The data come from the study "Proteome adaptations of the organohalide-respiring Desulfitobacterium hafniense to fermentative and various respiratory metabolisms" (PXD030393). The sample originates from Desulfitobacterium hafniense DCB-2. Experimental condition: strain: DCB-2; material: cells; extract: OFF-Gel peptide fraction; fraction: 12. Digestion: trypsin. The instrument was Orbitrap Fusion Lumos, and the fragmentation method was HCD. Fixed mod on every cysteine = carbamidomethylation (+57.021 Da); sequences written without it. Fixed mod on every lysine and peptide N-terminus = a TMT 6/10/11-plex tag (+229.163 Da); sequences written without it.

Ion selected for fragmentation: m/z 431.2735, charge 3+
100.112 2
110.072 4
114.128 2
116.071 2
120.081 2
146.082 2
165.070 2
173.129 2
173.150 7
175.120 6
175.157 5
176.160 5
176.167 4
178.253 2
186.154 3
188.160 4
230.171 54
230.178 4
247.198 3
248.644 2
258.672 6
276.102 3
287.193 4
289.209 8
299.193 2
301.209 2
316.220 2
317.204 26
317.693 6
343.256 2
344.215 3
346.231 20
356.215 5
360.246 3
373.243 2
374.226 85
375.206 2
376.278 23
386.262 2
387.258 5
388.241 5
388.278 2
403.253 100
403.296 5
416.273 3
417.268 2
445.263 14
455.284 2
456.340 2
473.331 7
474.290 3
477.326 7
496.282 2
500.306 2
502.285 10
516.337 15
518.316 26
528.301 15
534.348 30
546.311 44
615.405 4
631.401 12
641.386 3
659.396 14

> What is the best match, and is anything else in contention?
GTGTLVGTK [very strong]

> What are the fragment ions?
tag ion = 230.17, y3-H2O++ = 258.67, b1+ = 287.19, a2+ = 360.25, y1+ = 376.28, b2+ = 388.24, a3+ = 417.27, b3+ = 445.26, y2+ = 477.33, y3-H2O+ = 516.34, a4+ = 518.32, b4-H2O+ = 528.30, y3+ = 534.35, b4+ = 546.31, y4-H2O+ = 615.41, a5+ = 631.40, b5-H2O+ = 641.39, b5+ = 659.40

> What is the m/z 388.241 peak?
It is b2+ at m/z 388.241: the first 2 residues (GT), charge 1+.

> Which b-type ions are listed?
b1, b2, b3, b4 and b5.

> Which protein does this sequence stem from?
Carboxyl-terminal protease (Dhaf_4739, B8FYY2), residues 309 to 317.

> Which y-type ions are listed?
y1, y2 and y3.